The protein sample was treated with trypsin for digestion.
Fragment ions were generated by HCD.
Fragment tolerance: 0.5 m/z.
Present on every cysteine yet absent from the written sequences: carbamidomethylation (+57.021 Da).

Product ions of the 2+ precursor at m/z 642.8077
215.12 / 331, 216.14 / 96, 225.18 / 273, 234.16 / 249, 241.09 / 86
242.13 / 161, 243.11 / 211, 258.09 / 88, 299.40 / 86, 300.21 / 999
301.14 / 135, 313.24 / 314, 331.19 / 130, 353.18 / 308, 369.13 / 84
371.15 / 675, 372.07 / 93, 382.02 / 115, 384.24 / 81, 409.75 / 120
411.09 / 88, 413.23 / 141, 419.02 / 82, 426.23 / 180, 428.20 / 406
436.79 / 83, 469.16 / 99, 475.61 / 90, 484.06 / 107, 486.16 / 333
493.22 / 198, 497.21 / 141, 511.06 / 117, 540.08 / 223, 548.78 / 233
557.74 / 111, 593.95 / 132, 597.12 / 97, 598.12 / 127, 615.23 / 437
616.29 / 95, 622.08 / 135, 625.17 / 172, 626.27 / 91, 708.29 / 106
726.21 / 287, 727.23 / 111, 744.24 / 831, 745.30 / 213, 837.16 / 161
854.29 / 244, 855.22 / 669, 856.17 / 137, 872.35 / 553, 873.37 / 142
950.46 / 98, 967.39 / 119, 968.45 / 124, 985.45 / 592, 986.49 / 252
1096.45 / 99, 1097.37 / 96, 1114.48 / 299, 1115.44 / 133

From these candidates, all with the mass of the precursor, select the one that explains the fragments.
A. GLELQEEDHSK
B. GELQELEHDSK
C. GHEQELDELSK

GLELQEEDHSK (A). Matched ions (b and y): 13 for A, 9 for B and 2 for C.

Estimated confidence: 99%
Ions assigned:
m/z 234.16: y2
m/z 371.15: y3
m/z 486.16: y4
m/z 615.23: y5
m/z 744.24: y6
m/z 872.35: y7
m/z 436.79: y7^2
m/z 985.45: y8
m/z 493.22: y8^2
m/z 1114.48: y9
m/z 557.74: y9^2
m/z 300.21: b3
m/z 413.23: b4
m/z 353.18: y3-H2O
m/z 469.16: y4-NH3
m/z 967.39: y8-H2O
m/z 968.45: y8-NH3
m/z 1096.45: y9-H2O
m/z 372.07: y3 M+1
m/z 616.29: y5 M+1
m/z 745.30: y6 M+1
m/z 873.37: y7 M+1
m/z 986.49: y8 M+1
m/z 1115.44: y9 M+1